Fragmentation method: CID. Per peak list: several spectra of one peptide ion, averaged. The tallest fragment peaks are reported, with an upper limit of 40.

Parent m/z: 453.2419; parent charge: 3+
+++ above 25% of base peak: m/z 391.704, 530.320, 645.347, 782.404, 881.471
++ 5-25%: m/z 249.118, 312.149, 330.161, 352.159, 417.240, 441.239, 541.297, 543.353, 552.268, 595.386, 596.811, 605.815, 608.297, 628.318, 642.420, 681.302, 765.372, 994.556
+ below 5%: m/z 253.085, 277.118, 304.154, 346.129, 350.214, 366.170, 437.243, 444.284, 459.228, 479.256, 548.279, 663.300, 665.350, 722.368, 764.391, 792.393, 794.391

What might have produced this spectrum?
FESLVHN(+0.98)LIER
Est. probability: 99%
Also possible: nothing close

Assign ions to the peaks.
249.118 a(2); 253.085 int HN(+0.98); 277.118 b(2); 304.154 y(2); 312.149 int ESL-H2O; 330.161 int ESL; 350.214 int LVH; 352.159 int VHN(+0.98); 366.170 int HN(+0.98)L; 391.704 y(6)++; 417.240 y(3); 437.243 int SLVH; 441.239 y(7)++; 479.256 int HN(+0.98)LI; 530.320 y(4); 541.297 y(9)++; 596.811 y(10)-H2O++; 605.815 y(10)++; 628.318 y(5)-NH3; 645.347 y(5); 764.391 y(6)-H2O; 765.372 y(6)-NH3; 782.404 y(6); 881.471 y(7); 994.556 y(8)

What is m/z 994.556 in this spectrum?
The peak at m/z 994.556 comes from y(8), that is, the last 8 residues (LVHNLIER), charge 1+.